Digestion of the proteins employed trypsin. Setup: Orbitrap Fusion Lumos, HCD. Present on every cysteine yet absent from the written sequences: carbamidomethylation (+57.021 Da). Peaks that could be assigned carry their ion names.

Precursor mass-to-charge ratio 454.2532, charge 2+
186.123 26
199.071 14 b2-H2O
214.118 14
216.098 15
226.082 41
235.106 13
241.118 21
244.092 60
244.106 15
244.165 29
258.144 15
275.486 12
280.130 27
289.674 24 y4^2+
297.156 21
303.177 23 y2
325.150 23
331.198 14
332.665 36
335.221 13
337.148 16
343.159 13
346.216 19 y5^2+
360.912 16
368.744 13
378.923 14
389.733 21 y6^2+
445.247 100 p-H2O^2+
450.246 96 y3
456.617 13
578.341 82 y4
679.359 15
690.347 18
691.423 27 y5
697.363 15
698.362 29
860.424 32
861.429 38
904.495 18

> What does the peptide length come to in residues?
It has 7 residues.

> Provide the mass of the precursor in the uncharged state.
Evaluating 2 × (m/z − 1.00728) gives 906.492 Da.

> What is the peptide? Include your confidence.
{"ESIKFQR": "high, 99%"}

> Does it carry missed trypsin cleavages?
Yes, 1: after K4.

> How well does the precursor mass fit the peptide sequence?
-0.5 ppm, based on a calculated m/z of 454.2534.

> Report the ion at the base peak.
The ion at m/z 445.247 is p-H2O^2+, corresponding to the whole peptide after loss of water.